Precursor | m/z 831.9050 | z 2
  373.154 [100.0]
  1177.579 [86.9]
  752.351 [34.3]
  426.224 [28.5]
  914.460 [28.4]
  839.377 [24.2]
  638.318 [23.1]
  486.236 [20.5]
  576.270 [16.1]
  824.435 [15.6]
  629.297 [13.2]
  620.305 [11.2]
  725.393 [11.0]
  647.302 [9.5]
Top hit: GEWLPGLASPDYLTGS, high, 90%
Modifications: none | Calculated mass: 1661.7937 Da | Error: +1.0 ppm | Bond coverage: 4 of 15 | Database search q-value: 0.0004 | Protein: Chlorophyll a-b binding protein 4, chloroplastic (LHCA4, P27521) | Protein positions: 55-70 | Measured neutral mass: 1661.795 Da | Termini: one end was not made by the enzyme
Marked peaks:
373.154	b(3)
486.236	b(4)
647.302	int(PDYLTG)
752.351	y(7)
824.435	b(8)
839.377	y(8)
1177.579	y(12)

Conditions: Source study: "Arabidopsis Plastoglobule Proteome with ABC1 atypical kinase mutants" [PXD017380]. This one is from Arabidopsis thaliana. Experimental condition: strain: Col-0; time: 2.5 weeks growth; medium: soil, 16 hour photoperiod. The protease used was trypsin. Mass spectrometer: Q Exactive.